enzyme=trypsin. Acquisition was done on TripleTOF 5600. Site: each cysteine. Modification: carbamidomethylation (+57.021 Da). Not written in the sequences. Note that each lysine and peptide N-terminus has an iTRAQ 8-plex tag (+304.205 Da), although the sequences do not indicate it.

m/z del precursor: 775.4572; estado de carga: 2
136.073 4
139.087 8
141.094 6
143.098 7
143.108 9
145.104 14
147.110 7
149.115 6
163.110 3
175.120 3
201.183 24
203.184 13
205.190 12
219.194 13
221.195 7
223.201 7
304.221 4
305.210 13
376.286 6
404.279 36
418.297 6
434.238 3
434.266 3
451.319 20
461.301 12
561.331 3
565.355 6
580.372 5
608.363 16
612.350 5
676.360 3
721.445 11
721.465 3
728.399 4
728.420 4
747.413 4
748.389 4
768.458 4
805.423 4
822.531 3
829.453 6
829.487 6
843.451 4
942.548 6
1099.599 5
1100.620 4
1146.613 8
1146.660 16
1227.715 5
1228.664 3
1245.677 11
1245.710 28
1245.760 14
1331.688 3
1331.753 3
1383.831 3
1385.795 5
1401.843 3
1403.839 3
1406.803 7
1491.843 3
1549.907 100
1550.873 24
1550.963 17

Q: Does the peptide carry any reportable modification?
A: No modification to report.

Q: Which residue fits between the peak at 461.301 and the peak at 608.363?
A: With a residue mass of 147.068, phenylalanine (F) matches the gap of 147.062.

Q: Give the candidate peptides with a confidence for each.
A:
- VGFITYNK (very strong)

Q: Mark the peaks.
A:
m/z 136.073: imm(Y)
m/z 305.210: intact tag
m/z 376.286: a(1)
m/z 404.279: b(1)
m/z 451.319: y(1)
m/z 461.301: b(2)
m/z 565.355: y(2)
m/z 580.372: a(3)
m/z 608.363: b(3)
m/z 721.445: b(4)
m/z 728.420: y(3)
m/z 829.487: y(4)
m/z 942.548: y(5)
m/z 1099.599: b(7)
m/z 1146.660: y(7)
m/z 1549.907: parent

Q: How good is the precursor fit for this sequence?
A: The calculated m/z is 775.4635, so the error is -8.2 ppm.

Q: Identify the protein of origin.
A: SEC24 homolog D, COPII coat complex component (SEC24D, A0ABI7XND6), residues 508 to 515.